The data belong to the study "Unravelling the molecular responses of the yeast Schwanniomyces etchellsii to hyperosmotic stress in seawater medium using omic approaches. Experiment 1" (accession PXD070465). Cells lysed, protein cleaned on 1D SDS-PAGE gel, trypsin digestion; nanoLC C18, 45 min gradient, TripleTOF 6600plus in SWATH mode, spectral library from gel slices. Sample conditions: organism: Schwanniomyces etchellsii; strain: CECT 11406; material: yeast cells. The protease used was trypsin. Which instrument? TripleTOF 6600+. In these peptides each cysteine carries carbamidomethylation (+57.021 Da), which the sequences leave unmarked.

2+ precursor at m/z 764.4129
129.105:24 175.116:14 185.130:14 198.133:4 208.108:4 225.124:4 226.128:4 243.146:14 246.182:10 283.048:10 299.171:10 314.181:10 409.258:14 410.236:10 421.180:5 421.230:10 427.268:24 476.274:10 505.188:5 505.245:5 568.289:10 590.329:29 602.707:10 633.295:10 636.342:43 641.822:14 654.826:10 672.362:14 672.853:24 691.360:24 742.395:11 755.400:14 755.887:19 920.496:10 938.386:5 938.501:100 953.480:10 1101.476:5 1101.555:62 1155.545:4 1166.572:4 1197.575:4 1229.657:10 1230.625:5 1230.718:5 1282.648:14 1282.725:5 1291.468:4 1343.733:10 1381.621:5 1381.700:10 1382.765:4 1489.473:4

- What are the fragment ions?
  {"246.182": "y2", "476.274": "y4", "421.230": "y7++", "938.501": "y8", "1101.555": "y9", "1229.657": "y10", "672.362": "y11++", "185.130": "b2", "299.171": "b3", "427.268": "b4", "590.329": "b5", "953.480": "b8", "1282.648": "b11", "641.822": "b11++", "1381.700": "b12", "691.360": "b12++", "920.496": "y8-H2O", "409.258": "b4-H2O", "410.236": "b4-NH3", "568.289": "b10-H2O++", "755.400": "prec-H2O++", "755.887": "prec-NH3++", "243.146": "internal NK", "314.181": "internal ANK"}

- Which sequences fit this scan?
  1. IANKYPEHVTEVK	very high, 99%

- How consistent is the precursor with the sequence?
  The computed m/z is 764.4119; the error is therefore +1.3 ppm.